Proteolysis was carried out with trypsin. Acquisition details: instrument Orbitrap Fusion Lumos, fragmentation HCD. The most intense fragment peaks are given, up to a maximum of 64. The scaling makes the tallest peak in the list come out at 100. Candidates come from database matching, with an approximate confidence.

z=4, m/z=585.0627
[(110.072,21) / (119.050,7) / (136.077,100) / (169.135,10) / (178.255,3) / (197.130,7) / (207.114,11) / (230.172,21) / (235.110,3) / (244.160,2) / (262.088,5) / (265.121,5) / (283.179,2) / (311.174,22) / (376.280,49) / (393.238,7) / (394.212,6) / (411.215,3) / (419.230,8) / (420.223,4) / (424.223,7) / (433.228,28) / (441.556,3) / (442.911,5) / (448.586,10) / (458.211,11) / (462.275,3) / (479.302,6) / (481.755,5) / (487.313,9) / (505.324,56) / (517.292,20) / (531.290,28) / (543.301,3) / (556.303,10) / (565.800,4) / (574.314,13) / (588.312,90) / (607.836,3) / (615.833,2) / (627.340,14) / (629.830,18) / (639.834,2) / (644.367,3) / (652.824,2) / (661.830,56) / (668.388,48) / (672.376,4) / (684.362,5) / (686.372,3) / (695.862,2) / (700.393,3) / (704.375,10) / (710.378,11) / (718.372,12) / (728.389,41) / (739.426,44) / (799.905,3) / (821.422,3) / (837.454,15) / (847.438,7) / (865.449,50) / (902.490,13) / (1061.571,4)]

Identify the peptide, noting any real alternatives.
- (tmt)-YYATHPVNM(ox)IYAYEK(tmt) | near certain

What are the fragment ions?
immonium H at 110.072 | immonium Y at 136.077 | int(PV-CO) at 169.135 | int(PV) at 197.130 | int(YA-CO) at 207.114 | cleaved tag at 230.172 | int(YA) at 235.110 | y2-H2O 2+ at 244.160 | int(NM(ox)) at 262.088 | int(PVN) at 311.174 | y1 at 376.280 | b1 at 393.238 | b5-H2O 2+ at 424.223 | b5 2+ at 433.228 | int(PVNM(ox)) at 458.211 | b6 2+ at 481.755 | y2-H2O at 487.313 | y2 at 505.324 | b7 2+ at 531.290 | b2 at 556.303 | b8 2+ at 588.312 | b3 at 627.340 | y8-H2O 2+ at 629.830 | b9-H2O 2+ at 652.824 | b9 2+ at 661.830 | y3 at 668.388 | a4 at 700.393 | b4-H2O at 710.378 | b10 2+ at 718.372 | b4 at 728.389 | y4 at 739.426 | b11 2+ at 799.905 | a5 at 837.454 | b5-H2O at 847.438 | b5 at 865.449 | y5 at 902.490 | b7 at 1061.571

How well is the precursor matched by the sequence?
Calculated m/z 585.0552 implies an error of +12.8 ppm.

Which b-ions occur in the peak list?
b1, b2, b3, b4, b5, b6, b7, b8, b9, b10 and b11.